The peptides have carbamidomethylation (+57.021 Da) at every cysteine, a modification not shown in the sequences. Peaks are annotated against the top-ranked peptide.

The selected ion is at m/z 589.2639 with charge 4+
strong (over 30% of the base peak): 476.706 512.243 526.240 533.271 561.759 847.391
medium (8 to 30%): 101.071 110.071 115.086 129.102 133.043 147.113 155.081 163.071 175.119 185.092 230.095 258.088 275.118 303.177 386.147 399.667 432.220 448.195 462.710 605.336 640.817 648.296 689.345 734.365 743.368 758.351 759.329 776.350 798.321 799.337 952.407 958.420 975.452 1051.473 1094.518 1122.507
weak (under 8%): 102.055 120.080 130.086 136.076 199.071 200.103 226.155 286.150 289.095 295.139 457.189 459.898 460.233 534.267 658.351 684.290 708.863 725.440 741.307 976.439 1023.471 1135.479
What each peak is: 101.071: imm. Q; 102.055: imm. E; 110.071: imm. H; 133.043: imm. C(cam); 155.081: int. GP; 175.119: y1; 200.103: int. QA; 230.095: int. PC-CO; 258.088: int. PC; 286.150: y2-NH3; 289.095: int. CQ; 303.177: y2; 386.147: int. PCQ; 399.667: b7 2+; 432.220: y3; 448.195: b8 2+; 457.189: int. APCQ; 476.706: b9 2+; 526.240: b10 2+; 533.271: y4; 561.759: b11 2+; 648.296: y5; 684.290: b5; 741.307: b6; 758.351: y6-H2O; 759.329: y6-NH3; 776.350: y6; 798.321: b7; 847.391: y7; 952.407: b9; 958.420: y8-NH3; 975.452: y8; 1051.473: b10; 1094.518: a11; 1122.507: b11; 1135.479: y9
Leading candidate: HRTCEGGPGVAPCQAQDTEQR, high
Modified residues: only the fixed ones; Precursor error: -1.0 ppm; Matched intensity: 67%; Bonds covered: 16 of 20; Stretches of unproven order: H1-E5

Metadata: Ions fragmented via HCD. No biological sample was used; the peptides were synthesised.